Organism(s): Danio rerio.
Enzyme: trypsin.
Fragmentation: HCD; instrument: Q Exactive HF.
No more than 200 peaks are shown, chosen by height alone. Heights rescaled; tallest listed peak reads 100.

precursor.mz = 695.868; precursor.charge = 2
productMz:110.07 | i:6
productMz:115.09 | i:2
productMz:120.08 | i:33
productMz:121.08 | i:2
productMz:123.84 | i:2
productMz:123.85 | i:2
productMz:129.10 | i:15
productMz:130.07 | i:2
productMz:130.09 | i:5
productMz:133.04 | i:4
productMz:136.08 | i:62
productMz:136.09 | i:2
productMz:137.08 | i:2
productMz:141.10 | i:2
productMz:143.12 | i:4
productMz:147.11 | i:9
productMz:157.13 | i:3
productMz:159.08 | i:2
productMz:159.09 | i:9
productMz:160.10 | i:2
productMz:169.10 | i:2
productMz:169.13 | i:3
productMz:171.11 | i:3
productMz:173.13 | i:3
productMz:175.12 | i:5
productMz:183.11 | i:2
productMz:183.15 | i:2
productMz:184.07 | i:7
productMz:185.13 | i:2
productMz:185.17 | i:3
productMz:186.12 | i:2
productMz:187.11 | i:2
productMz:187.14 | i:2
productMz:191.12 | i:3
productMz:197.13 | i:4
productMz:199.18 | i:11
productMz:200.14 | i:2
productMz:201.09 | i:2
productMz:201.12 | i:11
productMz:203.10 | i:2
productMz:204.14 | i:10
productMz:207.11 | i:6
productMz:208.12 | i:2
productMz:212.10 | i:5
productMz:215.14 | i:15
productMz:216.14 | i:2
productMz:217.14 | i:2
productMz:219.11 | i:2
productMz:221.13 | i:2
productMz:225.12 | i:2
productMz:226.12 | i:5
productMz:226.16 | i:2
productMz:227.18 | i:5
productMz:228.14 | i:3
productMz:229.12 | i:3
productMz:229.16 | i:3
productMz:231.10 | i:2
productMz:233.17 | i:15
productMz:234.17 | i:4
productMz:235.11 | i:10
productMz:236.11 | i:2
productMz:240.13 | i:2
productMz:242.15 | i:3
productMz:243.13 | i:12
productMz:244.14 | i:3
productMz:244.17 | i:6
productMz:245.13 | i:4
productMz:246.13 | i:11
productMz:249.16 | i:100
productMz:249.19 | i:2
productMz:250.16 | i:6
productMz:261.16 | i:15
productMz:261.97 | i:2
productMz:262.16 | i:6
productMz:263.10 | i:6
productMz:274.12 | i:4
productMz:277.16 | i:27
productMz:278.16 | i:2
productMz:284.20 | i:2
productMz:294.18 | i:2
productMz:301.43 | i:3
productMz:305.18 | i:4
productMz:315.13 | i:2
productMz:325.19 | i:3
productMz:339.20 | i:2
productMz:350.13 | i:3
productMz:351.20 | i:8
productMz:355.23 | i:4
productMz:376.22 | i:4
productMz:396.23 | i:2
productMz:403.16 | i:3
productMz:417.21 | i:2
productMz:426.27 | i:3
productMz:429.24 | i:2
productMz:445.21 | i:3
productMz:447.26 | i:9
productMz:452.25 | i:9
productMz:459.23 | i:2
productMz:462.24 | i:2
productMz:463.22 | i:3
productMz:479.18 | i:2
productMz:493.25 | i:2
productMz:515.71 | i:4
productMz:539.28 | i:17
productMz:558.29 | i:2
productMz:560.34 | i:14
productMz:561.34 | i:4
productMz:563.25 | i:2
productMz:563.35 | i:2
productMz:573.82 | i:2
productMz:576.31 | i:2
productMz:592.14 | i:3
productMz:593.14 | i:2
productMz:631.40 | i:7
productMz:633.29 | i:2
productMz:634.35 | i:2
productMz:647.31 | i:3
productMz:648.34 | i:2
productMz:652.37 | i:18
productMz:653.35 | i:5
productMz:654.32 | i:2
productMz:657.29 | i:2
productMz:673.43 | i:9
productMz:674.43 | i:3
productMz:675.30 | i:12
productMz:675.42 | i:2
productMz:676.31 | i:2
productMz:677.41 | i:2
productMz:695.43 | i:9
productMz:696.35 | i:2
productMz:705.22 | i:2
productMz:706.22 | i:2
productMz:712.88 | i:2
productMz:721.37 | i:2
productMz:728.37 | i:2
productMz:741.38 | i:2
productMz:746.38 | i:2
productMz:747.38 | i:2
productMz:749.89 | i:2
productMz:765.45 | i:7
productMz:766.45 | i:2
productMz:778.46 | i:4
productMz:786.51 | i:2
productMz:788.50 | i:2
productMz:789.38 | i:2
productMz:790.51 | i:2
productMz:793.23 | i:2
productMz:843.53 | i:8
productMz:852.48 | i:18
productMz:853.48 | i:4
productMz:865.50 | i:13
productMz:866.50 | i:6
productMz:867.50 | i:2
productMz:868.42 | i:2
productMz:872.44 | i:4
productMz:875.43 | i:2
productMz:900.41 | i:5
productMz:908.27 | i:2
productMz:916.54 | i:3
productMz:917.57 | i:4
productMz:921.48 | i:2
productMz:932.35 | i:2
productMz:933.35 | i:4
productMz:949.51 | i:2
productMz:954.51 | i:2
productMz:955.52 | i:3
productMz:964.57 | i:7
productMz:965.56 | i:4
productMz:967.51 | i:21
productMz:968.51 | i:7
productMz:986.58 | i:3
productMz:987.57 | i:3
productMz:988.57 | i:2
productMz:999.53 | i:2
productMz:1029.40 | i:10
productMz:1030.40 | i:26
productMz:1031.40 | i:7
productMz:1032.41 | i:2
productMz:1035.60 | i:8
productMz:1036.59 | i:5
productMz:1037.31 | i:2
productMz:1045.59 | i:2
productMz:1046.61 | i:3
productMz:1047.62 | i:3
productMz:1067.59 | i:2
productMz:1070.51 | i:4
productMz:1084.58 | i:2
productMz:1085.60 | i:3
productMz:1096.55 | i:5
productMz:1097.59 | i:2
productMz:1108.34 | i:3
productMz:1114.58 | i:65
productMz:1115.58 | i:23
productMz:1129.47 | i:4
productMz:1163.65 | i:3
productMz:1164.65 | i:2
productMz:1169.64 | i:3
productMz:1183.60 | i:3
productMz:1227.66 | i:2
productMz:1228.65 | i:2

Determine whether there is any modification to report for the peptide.
None.

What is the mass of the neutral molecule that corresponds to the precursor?
1389.721 Da, the result of (m/z minus 1.00728) times 2.

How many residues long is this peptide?
The peptide is 12 residues long.

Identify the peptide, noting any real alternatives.
YIFDSILSTFGK
Confidence: firm

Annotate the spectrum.
120.08 is Imm-F, 121.08 is Imm-F isotope, 129.10 is y1-H2O, 130.09 is y1-NH3, 136.08 is Imm-Y, 137.08 is Imm-Y isotope, 147.11 is y1, 173.13 is int. SI-CO, 183.11 is int. SI-H2O, 186.12 is y2-H2O, 187.11 is y2-NH3, 199.18 is int. IL-CO, 201.12 is int. SI, 204.14 is y2, 227.18 is int. IL, 233.17 is int. IF-CO, 234.17 is int. IF-CO isotope, 235.11 is int. FD-CO, 236.11 is int. FD-CO isotope, 249.16 is a2, 250.16 is a2 isotope, 261.16 is int. IF, 262.16 is int. IF isotope, 263.10 is int. FD, 277.16 is b2, 278.16 is b2 isotope, 351.20 is y3, 396.23 is a3, 452.25 is y4, 463.22 is int. IFDS, 539.28 is y5, 652.37 is y6, 765.45 is y7, 766.45 is y7 isotope, 852.48 is y8, 853.48 is y8 isotope, 921.48 is b8-H2O, 949.51 is y9-H2O, 967.51 is y9, 968.51 is y9 isotope, 1114.58 is y10, 1115.58 is y10 isotope, 1227.66 is y11

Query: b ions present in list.
b2.